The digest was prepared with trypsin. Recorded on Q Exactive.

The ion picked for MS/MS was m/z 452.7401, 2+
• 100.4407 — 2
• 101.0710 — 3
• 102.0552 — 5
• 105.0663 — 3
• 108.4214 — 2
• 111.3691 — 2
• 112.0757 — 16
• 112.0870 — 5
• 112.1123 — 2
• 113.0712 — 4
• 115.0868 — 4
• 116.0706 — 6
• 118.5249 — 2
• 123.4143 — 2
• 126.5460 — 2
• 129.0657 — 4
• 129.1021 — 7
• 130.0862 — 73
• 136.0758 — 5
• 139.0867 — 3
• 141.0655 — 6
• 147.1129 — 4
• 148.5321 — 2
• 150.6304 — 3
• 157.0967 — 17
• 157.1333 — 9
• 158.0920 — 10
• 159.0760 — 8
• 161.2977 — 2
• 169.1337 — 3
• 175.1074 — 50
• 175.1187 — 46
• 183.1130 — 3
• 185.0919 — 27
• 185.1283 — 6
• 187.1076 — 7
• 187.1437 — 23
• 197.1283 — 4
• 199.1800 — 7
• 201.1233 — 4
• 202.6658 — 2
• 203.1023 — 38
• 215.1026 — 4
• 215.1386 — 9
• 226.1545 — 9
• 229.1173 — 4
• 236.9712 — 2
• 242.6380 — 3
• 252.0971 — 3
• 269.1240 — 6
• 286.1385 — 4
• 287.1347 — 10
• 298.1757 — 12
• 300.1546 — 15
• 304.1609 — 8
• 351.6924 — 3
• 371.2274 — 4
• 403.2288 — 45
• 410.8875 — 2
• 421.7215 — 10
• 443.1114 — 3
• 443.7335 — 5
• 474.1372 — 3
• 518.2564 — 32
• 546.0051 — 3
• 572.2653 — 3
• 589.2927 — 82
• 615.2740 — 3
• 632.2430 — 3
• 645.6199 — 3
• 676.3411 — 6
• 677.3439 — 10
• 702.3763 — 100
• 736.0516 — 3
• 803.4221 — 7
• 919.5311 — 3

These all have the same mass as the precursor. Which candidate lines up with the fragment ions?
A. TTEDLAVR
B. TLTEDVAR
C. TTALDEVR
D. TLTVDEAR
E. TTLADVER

Choose E, TTLADVER. Totals of matched b and y ions: 5 for A, 4 for B, 7 for C, 4 for D and 9 for E.

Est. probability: 99%
Marked peaks:
y1 175.1187
y2 304.1609
y3 403.2288
y4 518.2564
y5 589.2927
y6 702.3763
y6(2+) 351.6924
y7 803.4221
b2 203.1023
y1-NH3 158.0920
y2-NH3 287.1347
y5-NH3 572.2653
b2-H2O 185.0919
b3-H2O 298.1757
a2 175.1074
precursor-H2O(2+) 443.7335
int(LA-CO) 157.1333
int(LA) 185.1283
int(DV-CO) 187.1076
int(TL-CO) 187.1437
int(TL-H2O) 197.1283
int(VE-CO) 201.1233
int(DV) 215.1026
int(TL) 215.1386
int(VE) 229.1173
int(ADV) 286.1385
int(LAD) 300.1546
imm. E 102.0552
imm. R-NH3 112.0870